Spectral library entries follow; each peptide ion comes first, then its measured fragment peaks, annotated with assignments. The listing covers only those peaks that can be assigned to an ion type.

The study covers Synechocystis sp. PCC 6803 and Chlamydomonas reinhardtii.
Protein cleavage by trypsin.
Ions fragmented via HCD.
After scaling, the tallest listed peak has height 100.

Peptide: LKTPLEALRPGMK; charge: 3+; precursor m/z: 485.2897
peak 129.102 / 100 "y1-H2O"
peak 242.186 / 13 "b2"
peak 432.229 / 9 "y4"
peak 556.317 / 34 "y10^2"
peak 606.842 / 11 "y11^2"
peak 772.448 / 11 "y7"
peak 901.489 / 28 "y8"
peak 1014.571 / 24 "y9"
Conf.: near certain

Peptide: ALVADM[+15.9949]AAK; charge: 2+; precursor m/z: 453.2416
peak 129.102 / 5 "y1-H2O"
peak 157.133 / 100 "a2"
peak 185.128 / 50 "b2"
peak 218.150 / 10 "y2"
peak 289.187 / 5 "y3"
peak 334.106 / 6 "internal-ADM[+15.9949]"
peak 405.142 / 6 "internal-ADM[+15.9949]A"
peak 436.221 / 10 "y4"
peak 487.250 / 7 "y5-CH4SO"
peak 551.249 / 16 "y5"
peak 558.285 / 31 "y6-CH4SO"
peak 622.284 / 65 "y6"
peak 657.354 / 53 "y7-CH4SO"
peak 721.351 / 42 "y7"
Conf.: near certain